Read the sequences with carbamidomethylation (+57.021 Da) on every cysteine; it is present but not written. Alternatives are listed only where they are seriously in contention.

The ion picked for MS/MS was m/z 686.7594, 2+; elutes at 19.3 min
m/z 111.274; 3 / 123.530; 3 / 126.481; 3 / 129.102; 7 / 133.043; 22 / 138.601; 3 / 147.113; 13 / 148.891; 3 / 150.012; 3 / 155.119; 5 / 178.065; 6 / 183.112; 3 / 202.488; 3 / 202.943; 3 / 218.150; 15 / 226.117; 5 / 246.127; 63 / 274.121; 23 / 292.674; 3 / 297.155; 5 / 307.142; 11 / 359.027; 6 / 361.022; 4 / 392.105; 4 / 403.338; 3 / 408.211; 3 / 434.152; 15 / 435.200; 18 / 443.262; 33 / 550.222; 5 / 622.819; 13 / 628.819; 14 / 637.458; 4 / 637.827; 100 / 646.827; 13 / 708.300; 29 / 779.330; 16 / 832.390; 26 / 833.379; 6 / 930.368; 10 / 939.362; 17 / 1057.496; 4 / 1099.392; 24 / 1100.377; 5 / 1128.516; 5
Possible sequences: {"CLCCAGTDGACK": 0.99}
Modified residues: only the fixed ones | Chemical formula: C50H85N17O20S4 | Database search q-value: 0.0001 | From protein: Acetyltransferase, GNAT family protein (TGGT1_243600, S7UFV0) | Location: 174-185 | Taxon: Toxoplasma gondii | Stretches of unproven order: C1-L2, G6-T7, G9-A10
Assigned peaks: y1-H2O at 129.102; a1 at 133.043; y1 at 147.113; a2 at 246.127; b2 at 274.121; y2 at 307.142; int CCA at 392.105; b3 at 434.152; y4 at 435.200; y5 at 550.222; y7 at 708.300; y8 at 779.330; y9 at 939.362; y10 at 1099.392

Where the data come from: The sample derives from Toxoplasma gondii GT1. The digesting enzyme was trypsin. Tandem mass spectra were obtained on Q Exactive Plus.